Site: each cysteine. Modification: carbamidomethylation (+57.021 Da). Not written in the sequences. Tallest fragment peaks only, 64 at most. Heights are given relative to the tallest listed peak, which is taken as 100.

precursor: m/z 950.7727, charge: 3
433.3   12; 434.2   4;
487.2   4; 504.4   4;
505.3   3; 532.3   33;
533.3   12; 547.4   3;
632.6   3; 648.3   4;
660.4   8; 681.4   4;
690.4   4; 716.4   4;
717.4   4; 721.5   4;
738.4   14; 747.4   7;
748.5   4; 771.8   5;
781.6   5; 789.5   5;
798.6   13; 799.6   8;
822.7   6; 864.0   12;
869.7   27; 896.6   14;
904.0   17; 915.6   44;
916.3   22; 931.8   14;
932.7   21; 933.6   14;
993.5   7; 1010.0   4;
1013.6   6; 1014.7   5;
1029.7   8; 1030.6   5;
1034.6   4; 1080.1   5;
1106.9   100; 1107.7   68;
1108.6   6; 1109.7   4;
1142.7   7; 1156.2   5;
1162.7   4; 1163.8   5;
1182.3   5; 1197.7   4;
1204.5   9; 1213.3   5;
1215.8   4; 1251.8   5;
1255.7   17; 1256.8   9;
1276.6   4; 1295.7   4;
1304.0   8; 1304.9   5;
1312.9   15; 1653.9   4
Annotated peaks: y4 433.3 | y5 +N 547.4 | y13²⁺ 690.4 | y15²⁺ +SE 798.6 | y20²⁺ 1106.9 | y24²⁺ 1312.9 | b9 1013.6 | b10 +E 1142.7 | b11 +I 1255.7 | b24²⁺ 1295.7 | y4 M+1 434.2 | b11 M+1 1256.8
Best match: ILPLSNEVFEISENNSDSNSNNN(deam)GNK
Confidence in the match: 25%
Competing matches: ILPLSNEVFEISEN(deam)NSDSNSNNNGNK (prob. 25%); ILPLSNEVFEISENN(deam)SDSNSNNNGNK (prob. 20%); ILPLSNEVFEISENNSDSN(deam)SNNNGNK (prob. 10%); something unlisted (prob. 20%)
Same sequence; the site is what is uncertain.
Precursor neutral mass: 2849.296 Da

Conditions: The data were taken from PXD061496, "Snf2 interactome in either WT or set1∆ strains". Material from Saccharomyces cerevisiae was analysed. The sample: material: Snf2-GFP affinity purification; extract: GFP nanobody pull-down, in-gel trypsin digest. Digestion of the proteins employed trypsin. Instrument: Orbitrap Fusion. Expect fragment mass errors of up to 0.5 m/z.